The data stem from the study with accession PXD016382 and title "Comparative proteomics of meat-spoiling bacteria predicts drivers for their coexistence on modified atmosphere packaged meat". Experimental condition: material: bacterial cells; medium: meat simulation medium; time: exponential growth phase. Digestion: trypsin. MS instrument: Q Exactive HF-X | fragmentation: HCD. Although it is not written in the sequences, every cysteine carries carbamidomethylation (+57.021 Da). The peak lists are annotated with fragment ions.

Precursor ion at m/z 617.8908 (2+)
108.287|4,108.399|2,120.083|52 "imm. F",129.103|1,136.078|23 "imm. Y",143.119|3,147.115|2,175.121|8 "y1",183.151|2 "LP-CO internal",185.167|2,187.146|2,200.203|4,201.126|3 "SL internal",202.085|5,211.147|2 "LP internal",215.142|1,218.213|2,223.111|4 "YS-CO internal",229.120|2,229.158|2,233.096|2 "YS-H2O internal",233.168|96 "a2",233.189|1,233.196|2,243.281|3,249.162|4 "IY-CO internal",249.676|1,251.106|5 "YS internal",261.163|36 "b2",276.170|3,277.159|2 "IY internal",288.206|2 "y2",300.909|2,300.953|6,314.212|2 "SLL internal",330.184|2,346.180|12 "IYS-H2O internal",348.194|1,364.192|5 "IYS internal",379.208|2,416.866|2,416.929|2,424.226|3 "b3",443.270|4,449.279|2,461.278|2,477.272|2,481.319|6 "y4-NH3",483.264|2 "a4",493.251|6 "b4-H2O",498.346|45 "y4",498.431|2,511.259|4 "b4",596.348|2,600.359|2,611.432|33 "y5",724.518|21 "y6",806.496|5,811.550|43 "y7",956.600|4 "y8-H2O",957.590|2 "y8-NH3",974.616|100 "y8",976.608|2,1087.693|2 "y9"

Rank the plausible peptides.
{"FIYSLLPILR": "99%"}

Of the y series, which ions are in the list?
y1, y2, y4, y5, y6, y7, y8 and y9.

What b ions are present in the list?
b2, b3 and b4.

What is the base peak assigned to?
Ion y8 is the peak at m/z 974.616: the last 8 residues (YSLLPILR), charge 1+.

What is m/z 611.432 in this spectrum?
The peak at m/z 611.432 comes from y5, that is, the last 5 residues (LPILR), charge 1+.